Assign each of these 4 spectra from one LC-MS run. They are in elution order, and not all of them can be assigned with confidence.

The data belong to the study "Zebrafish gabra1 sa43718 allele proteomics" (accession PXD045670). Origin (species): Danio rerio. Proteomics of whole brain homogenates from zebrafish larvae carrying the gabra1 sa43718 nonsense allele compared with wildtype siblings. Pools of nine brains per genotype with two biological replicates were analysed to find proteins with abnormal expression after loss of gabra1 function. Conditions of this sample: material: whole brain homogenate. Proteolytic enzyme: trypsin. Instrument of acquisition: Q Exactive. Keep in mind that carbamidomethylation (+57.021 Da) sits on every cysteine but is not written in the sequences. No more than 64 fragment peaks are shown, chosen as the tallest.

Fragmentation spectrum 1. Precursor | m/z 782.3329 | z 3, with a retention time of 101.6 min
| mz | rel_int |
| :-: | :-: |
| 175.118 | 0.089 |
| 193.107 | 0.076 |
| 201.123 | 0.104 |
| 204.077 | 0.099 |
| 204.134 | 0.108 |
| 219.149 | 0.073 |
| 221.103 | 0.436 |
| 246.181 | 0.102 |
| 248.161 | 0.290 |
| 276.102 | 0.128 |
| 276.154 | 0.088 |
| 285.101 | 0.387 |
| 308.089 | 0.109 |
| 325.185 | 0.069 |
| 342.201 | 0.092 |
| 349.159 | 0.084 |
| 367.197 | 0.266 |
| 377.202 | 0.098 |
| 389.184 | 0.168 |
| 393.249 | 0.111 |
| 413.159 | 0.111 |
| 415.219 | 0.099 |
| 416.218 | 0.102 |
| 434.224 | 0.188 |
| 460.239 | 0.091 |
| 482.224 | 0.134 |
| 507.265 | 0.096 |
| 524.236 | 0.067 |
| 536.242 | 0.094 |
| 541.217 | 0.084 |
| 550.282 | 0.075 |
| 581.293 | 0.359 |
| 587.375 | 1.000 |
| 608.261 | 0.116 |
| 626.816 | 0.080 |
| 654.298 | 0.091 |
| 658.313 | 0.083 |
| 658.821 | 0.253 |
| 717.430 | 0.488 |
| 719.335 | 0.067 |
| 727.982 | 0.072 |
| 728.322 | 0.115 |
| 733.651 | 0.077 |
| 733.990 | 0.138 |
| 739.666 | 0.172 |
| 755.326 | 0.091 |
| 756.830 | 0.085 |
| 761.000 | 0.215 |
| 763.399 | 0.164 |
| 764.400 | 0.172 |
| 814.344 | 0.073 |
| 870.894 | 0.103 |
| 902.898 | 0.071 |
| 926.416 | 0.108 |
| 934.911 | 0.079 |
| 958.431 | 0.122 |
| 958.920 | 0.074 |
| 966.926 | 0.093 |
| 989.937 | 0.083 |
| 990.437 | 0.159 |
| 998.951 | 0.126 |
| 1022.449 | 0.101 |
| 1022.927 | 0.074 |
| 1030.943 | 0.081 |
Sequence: M[Oxidation]HQQIDM[Dioxidation]VDEQRYDMETK
Estimated probability: 20%
Other contenders: M[Oxidation]HQQIDMVDEQRYDM[Dioxidation]ETK [15%]
Annotated peaks under the best match: b(2)-CH4SO 221.103 | y(2) 248.161 | b(2) 285.101 | b(3)-CH4SO 349.159 | y(3) 377.202 | b(3) 413.159 | b(4) 541.217 | b(5) 654.298 | precursor-CH4SO+++ 761.000 | y(14)++ 902.898 | y(15)++ 966.926 | y(16)-NH3++ 1022.449 | y(16)++ 1030.943

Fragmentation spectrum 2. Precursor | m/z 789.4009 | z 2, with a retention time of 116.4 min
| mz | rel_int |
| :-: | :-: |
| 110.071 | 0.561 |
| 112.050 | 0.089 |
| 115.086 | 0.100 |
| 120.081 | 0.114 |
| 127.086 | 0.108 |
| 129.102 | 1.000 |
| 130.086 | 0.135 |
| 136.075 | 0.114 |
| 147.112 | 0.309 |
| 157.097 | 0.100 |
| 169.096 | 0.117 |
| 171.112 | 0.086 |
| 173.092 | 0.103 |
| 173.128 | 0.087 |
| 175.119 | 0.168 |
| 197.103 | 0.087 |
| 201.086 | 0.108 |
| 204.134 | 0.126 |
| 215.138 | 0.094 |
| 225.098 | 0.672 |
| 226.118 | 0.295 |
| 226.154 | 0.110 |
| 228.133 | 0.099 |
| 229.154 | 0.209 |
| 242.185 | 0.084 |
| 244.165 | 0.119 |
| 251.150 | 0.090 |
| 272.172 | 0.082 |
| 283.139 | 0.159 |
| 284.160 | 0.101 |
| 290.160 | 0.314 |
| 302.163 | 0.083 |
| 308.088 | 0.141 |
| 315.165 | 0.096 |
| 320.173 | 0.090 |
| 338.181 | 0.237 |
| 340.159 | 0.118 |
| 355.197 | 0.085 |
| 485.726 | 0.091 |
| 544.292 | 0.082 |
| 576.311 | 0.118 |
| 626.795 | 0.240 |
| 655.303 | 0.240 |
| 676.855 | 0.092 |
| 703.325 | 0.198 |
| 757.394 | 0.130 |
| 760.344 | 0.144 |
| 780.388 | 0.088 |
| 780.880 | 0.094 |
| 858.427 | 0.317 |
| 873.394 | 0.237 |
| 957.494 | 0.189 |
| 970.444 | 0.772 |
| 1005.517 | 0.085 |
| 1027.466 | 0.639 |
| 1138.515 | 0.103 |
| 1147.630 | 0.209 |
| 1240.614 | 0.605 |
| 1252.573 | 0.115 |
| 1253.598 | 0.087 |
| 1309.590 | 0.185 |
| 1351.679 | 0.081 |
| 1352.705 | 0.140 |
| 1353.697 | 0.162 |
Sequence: HSLPADVPESSSVPR
Estimated probability: 85%
Other contenders: nothing close
Annotated peaks: immonium H 110.071 | y(1) 175.119 | a(2) 197.103 | b(2) 225.098 | y(2) 272.172 | int(SVP) 284.160 | b(3)-H2O 320.173 | b(3) 338.181 | precursor-H2O++ 780.388 | precursor-NH3++ 780.880 | y(8) 858.427 | y(9) 957.494 | y(12) 1240.614 | y(13) 1353.697

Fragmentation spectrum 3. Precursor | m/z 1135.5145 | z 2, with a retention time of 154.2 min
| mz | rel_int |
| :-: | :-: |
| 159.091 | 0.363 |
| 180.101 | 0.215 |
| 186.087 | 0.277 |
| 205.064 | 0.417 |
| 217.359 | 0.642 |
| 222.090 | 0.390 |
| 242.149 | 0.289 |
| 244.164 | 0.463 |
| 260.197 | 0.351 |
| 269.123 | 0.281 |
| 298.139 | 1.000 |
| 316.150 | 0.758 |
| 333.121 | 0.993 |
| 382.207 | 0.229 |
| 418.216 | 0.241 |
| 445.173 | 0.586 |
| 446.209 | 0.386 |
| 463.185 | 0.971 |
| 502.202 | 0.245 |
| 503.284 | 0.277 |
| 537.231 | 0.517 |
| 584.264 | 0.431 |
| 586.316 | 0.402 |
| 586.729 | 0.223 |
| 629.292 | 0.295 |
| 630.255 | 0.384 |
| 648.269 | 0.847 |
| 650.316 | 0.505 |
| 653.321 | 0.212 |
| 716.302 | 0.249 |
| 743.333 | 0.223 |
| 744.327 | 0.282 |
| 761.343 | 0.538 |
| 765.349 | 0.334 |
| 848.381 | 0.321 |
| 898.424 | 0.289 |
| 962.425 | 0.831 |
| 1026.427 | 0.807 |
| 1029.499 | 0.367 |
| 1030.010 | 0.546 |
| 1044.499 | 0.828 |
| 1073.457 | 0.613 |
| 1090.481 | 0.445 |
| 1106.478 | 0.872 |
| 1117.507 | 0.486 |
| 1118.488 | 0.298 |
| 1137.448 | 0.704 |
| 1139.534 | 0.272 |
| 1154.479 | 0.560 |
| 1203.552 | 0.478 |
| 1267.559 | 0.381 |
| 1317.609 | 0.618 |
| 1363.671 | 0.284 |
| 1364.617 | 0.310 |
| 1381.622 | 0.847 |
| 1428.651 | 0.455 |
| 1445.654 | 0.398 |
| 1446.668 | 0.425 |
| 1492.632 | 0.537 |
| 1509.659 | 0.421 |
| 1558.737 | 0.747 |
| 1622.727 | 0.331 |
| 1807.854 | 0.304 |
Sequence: DSIM[Oxidation]GQIQNLQNMDM[Dioxidation]DQIK
Estimated probability: 50%
Other contenders: DSIM[Oxidation]GQIQNLQNM[Dioxidation]DMDQIK [35%]
Annotated peaks under the best match: y(2) 260.197 | b(3)-H2O 298.139 | b(3) 316.150 | int(M[Oxidation]GQ) 333.121 | b(4)-H2O 445.173 | int(IM[Oxidation]GQ) 446.209 | b(4) 463.185 | b(5)-H2O 502.202 | y(4) 503.284 | b(6)-CH4SO 584.264 | b(6)-H2O 630.255 | b(6) 648.269 | b(7)-H2O 743.333 | b(7)-NH3 744.327 | b(7) 761.343 | y(8) 1026.427 | y(9)-NH3 1137.448 | y(9) 1154.479 | y(10) 1267.559 | y(11) 1381.622 | y(12)-NH3 1492.632 | y(12) 1509.659 | y(13) 1622.727 | y(15) 1807.854

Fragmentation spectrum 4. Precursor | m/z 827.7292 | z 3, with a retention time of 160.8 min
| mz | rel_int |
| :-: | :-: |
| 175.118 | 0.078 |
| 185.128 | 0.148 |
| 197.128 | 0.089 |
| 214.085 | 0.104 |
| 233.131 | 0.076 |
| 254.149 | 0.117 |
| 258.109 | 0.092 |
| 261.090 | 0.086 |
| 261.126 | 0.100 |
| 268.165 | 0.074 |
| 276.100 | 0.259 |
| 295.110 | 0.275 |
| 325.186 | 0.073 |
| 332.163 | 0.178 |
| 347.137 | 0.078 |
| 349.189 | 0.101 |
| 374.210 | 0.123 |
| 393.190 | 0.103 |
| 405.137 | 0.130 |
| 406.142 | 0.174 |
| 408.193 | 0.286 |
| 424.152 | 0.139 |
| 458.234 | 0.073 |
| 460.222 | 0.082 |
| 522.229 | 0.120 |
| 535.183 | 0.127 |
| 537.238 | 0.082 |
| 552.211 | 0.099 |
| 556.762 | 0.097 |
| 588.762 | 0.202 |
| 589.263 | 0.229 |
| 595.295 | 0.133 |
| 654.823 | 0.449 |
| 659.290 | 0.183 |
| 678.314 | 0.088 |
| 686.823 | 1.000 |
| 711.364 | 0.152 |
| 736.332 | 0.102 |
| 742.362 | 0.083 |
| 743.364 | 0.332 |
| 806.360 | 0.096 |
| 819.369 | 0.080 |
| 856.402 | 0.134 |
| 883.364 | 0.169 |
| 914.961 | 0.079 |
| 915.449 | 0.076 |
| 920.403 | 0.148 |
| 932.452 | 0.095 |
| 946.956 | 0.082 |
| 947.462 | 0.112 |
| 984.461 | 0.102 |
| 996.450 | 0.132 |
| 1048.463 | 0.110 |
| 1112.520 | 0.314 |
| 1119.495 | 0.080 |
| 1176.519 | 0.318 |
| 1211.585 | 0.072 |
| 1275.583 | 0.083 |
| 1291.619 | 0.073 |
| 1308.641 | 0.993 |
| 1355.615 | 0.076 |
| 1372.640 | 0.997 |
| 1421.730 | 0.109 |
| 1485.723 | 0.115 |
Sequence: LAM[Dioxidation]QEFMILPVGAQNFHEAM[Oxidation]R
Estimated probability: 45%
Other contenders: LAMQEFM[Dioxidation]ILPVGAQNFHEAM[Oxidation]R [45%]
Annotated peaks under the best match: y(1) 175.118 | b(2) 185.128 | int(PV) 197.128 | int(PVG) 254.149 | int(QE) 258.109 | int(PVGA) 325.186 | y(3) 393.190 | y(4)-CH4SO 458.234 | y(4) 522.229 | y(10)-CH4SO++ 556.762 | y(10)++ 588.762 | y(10)++ isotope 589.263 | y(5)-CH4SO 595.295 | y(12)-CH4SO++ 654.823 | y(5) 659.290 | y(12)-NH3++ 678.314 | y(12)++ 686.823 | y(13)-CH4SO++ 711.364 | y(6)-CH4SO 742.362 | y(13)++ 743.364 | y(6) 806.360 | y(7)-CH4SO 856.402 | b(7) 883.364 | y(7) 920.403 | y(8)-CH4SO 984.461 | b(8) 996.450 | y(8) 1048.463 | y(10)-CH4SO 1112.520 | y(9) 1119.495 | y(10) 1176.519 | y(11)-CH4SO 1211.585 | y(11) 1275.583 | y(12)-CH4SO 1308.641 | y(12)-NH3 1355.615 | y(12) 1372.640 | y(13)-CH4SO 1421.730 | y(13) 1485.723